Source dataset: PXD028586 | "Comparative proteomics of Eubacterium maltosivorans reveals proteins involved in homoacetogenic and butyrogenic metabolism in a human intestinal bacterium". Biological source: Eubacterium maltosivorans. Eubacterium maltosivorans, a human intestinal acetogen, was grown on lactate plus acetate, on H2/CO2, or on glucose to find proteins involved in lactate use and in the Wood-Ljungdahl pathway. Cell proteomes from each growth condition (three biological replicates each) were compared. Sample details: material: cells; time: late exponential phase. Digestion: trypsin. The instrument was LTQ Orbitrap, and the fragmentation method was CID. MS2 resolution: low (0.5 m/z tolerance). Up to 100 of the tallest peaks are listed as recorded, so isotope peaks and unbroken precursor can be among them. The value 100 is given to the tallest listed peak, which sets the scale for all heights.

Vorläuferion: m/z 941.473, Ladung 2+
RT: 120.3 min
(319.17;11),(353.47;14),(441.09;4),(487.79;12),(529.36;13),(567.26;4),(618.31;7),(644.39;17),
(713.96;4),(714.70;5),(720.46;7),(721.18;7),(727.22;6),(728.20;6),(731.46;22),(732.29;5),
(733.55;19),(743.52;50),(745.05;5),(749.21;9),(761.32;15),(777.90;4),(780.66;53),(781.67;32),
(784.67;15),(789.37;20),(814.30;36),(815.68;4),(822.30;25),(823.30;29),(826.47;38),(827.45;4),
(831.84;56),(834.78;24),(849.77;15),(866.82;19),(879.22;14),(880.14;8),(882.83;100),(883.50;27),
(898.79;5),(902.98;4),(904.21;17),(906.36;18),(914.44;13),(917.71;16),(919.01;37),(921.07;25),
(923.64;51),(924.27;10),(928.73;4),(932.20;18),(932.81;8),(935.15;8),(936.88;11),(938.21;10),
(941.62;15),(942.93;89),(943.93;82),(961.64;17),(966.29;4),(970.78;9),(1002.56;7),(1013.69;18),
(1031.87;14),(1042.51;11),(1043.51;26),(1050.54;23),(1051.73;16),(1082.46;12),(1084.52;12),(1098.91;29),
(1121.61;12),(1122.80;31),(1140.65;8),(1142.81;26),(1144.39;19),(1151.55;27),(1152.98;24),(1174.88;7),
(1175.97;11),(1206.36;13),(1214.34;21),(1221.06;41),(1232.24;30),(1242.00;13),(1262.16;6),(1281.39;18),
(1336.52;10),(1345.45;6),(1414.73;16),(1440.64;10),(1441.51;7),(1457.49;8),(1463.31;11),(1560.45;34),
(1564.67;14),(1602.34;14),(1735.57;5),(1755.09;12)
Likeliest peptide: YGTPQDVADLTAFLAGDK - 0.99
Elemental formula: C84H128N20O29; Explained intensity: 18%; Bonds covered: 10 of 17; Organism: Eubacterium maltosivorans; Order not shown by the fragments: Y1-T3, Q5-V7, F13-A15, G16-D17
Fragment assignments:
319.17,y3
721.18,y7
761.32,b7
780.66,y15++
814.30,b8-H2O
822.30,y8
932.20,p-H2O++
935.15,y9
1050.54,y10
1051.73,y10 isotope
1121.61,y11
1144.39,b11-NH3
1214.34,b12-H2O
1232.24,b12
1463.31,y14
1560.45,y15
1735.57,b17